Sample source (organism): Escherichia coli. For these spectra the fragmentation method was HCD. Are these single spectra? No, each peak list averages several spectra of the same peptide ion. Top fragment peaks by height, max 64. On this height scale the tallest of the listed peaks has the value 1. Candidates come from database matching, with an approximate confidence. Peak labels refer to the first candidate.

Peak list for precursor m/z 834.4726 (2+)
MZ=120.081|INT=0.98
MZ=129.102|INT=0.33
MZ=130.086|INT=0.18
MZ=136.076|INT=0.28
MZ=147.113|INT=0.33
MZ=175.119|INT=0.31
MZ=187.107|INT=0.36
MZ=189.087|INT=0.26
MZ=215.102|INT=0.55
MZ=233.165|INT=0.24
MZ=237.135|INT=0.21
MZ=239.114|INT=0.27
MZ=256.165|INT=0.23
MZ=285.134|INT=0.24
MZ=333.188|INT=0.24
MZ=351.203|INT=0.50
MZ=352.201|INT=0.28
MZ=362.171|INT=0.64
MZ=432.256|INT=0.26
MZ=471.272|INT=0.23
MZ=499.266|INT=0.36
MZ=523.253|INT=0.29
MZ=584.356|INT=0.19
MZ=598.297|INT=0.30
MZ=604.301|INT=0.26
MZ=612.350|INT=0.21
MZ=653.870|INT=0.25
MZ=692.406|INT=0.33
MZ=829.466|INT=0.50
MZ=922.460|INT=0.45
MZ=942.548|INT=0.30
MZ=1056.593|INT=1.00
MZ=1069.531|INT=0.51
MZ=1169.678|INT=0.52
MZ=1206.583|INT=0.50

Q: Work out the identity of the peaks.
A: 175.119 [y1 +R]; 333.188 [y3 +TG]; 432.256 [y4 +V]; 692.406 [y6 +FI]; 829.466 [y7 +H]; 942.548 [y8 +L]; 1056.593 [y9 +N]; 1169.678 [y10 +I]; 653.870 [y11^2 +H]; 499.266 [b4]; 612.350 [b5 +I]; 233.165 [a2]; 471.272 [a4]; 584.356 [a5]; 239.114 [int TH]; 285.134 [int HF]; 352.201 [int THI]; 120.081 [imm. F]

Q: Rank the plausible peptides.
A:
- LFTHINLHFIVTGR	99%

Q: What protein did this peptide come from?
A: Protein YhfA (yhfA, P0ADX1), residues 81 to 94.

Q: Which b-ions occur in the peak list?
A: b4 and b5.